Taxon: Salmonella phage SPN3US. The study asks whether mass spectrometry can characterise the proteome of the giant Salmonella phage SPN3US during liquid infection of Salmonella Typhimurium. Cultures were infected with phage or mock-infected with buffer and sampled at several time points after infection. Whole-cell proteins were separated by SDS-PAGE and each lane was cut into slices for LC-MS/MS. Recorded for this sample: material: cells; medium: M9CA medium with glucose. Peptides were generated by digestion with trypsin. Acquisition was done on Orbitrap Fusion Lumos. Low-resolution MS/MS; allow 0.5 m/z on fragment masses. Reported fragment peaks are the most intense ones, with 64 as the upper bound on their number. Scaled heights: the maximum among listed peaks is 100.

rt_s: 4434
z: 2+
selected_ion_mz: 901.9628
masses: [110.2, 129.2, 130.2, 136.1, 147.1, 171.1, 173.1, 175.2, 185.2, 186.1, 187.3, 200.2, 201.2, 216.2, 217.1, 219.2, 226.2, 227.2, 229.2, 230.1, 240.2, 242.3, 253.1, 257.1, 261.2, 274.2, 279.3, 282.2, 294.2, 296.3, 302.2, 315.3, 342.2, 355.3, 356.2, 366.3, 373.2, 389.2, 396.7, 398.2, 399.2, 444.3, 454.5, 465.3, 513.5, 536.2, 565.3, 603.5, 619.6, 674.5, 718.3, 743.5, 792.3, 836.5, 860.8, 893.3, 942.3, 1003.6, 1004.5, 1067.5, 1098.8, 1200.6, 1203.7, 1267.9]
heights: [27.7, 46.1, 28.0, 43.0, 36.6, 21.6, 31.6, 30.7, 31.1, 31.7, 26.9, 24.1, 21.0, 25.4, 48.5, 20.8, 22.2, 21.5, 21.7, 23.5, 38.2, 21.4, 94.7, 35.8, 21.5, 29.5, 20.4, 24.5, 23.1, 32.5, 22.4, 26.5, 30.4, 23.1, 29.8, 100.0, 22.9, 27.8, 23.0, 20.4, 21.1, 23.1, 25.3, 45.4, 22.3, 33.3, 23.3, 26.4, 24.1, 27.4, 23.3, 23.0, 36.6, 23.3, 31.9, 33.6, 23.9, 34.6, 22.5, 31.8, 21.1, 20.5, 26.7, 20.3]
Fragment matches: imm(H) 110.2; imm(Y) 136.1; y1+ 175.2; y2-NH3+ 229.2; b2+ 253.1; b3+ 366.3; b4+ 465.3; b5+ 536.2; b10++ 565.3; y5+ 603.5; y6+ 674.5; b7-H2O+ 718.3; p-H2O++ 893.3; y9+ 1067.5; b11+ 1200.6
Best match: DHLVATVETYAPLM[+15.9949]AR
Confidence in the match: 99%
Modified residues: oxidation on M14 | Calculated monoisotopic mass: 1801.9033 Da | Precursor mass error: +4.3 ppm | Intensity explained: 31% | Backbone bonds with an ion: 8 of 15 | Observed mass: 1801.911 Da | Order not shown by the fragments: D1-H2, T6-V7, E8-Y10, P12-A15